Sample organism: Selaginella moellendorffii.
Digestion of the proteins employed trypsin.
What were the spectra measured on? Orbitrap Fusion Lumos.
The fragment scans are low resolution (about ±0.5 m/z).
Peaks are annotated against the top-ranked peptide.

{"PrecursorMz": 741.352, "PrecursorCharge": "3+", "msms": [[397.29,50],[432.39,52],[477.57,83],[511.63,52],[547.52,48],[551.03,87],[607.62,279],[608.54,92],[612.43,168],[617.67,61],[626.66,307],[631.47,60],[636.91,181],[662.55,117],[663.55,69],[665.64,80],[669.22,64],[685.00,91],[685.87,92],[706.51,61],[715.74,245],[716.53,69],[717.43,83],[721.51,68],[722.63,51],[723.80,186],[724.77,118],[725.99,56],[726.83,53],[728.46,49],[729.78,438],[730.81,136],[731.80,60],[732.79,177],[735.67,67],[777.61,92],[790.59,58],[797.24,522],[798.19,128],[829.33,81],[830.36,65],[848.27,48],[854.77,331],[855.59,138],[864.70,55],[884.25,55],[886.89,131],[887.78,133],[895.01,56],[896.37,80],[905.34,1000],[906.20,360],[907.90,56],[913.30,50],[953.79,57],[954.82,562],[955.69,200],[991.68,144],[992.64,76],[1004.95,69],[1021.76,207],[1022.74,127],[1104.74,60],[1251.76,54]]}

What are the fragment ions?
y4 432.39
y12^3+ or y8^2+ 477.57
y9^2+ 551.03
y10^2+ 607.62
b10-H2O^2+ 626.66
y16^3+ 636.91
y6 662.55
y12^2+ 715.74
y7 790.59
y13^2+ 797.24
b13-H2O^2+ 829.33
y14^2+ 854.77
b14-H2O^2+ 886.89
y15^2+ 905.34
y16^2+ 954.82

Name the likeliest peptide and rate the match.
{"QWVTDYTDIFYKDDASVR": "99%"}

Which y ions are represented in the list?
y4, y6, y7, y9, y10, y12, y13, y14, y15 and y16.

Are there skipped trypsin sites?
Yes, 1: after K12.